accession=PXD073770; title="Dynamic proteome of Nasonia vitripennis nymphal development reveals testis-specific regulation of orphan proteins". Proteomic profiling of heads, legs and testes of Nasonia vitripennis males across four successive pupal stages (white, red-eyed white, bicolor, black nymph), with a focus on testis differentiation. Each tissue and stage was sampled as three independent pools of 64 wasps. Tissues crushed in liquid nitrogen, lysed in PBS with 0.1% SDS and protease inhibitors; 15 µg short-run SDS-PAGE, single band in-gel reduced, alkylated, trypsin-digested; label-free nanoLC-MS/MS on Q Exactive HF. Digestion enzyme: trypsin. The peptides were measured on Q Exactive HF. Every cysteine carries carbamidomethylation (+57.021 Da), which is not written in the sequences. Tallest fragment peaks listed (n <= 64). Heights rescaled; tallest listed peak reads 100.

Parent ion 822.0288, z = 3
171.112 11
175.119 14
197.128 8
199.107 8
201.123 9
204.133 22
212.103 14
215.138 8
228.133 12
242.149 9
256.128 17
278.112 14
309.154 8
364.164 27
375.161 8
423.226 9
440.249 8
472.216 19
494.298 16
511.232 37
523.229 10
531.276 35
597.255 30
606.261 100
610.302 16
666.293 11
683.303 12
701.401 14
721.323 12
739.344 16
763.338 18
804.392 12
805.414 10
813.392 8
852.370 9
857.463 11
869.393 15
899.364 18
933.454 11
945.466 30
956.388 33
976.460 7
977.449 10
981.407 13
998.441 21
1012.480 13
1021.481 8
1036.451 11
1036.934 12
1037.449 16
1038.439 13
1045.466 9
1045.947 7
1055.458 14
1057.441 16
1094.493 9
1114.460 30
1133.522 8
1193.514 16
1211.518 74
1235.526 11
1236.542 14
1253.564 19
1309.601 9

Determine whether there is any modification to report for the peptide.
No modification to report.

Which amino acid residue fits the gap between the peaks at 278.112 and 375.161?
It works out to 97.049, which fits proline (P) (residue mass 97.053).

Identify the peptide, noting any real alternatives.
YGGPPPNWEGPTPGTGCEVFCGK
Probability correct: 0.99

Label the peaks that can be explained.
171.112	internal PT-CO
199.107	internal PT
204.133	y2
212.103	internal PN
256.128	internal GPT
278.112	b3
309.154	internal PPN
364.164	y3
375.161	b4
472.216	b5
511.232	y4
597.255	y11-H2O^2+
606.261	y11^2+
610.302	y5
666.293	b7-NH3
683.303	b7
721.323	y6-H2O
739.344	y6
852.370	b8-NH3
869.393	b8
899.364	y7
956.388	y8
981.407	b9-NH3
998.441	b9
1036.451	y19-H2O^2+
1036.934	y19-NH3^2+
1037.449	b10-H2O
1038.439	b10-NH3
1045.466	y19^2+
1055.458	b10
1057.441	y9
1114.460	y10
1193.514	y11-H2O
1211.518	y11
1235.526	b12-H2O
1236.542	b12-NH3
1253.564	b12

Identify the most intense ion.
The ion observed at m/z 606.261 is y11^2+. It represents the last 11 residues (PGTGCEVFCGK), charge 2+.

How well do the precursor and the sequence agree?
Using the theoretical m/z of 822.0281, one obtains an error of +0.9 ppm.

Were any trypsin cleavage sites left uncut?
No missed sites.

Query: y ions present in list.
y2, y3, y4, y5, y6, y7, y8, y9, y10, y11 and y19.